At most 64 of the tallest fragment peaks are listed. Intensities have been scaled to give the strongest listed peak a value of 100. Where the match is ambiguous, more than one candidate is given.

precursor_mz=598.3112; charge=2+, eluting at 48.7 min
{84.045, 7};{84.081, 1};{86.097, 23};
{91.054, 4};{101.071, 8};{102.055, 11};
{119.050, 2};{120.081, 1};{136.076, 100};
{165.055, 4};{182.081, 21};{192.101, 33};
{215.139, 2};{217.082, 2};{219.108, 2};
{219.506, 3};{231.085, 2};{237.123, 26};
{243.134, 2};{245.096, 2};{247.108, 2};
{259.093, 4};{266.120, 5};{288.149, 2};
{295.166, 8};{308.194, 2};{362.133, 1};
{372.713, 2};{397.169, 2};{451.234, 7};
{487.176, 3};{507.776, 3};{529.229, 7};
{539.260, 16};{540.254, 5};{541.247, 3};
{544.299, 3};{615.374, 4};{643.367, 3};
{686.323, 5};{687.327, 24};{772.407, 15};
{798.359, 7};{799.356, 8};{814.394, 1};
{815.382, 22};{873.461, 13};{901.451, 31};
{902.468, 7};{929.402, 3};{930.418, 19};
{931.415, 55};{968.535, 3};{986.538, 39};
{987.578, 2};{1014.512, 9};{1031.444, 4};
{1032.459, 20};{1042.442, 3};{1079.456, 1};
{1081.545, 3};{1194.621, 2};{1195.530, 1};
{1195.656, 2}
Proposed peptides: {"RMKQVEELY": 0.99}
Chemical formula: C52H86N14O16S | Calculated monoisotopic mass: 1194.6067 Da | Intensity explained: 41% | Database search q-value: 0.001 | Protein match: Spectrin alpha chain, non-erythrocytic 1 (SPTAN1, Q13813) | Residues whose order the peaks leave open: R1-M2, K3-Q4
Marked peaks: immonium E-H2O 84.05; immonium K-NH3 84.08; immonium L/I 86.10; immonium Q 101.07; immonium E 102.06; immonium Y 136.08; y1 182.08; b2 288.15; y2 295.17; b7^2 451.23; b8^2 507.78; b4 544.30; a5 615.37; b5 643.37; b6 772.41; a7 873.46; b7 901.45

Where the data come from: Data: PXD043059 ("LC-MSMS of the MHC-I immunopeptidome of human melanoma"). Source organism: Homo sapiens. The sample: extract: MHC class I immunoprecipitated peptides. The peptides under study were measured in the absence of a protease digestion step. The mass spectrometer used for acquisition was orbitrap.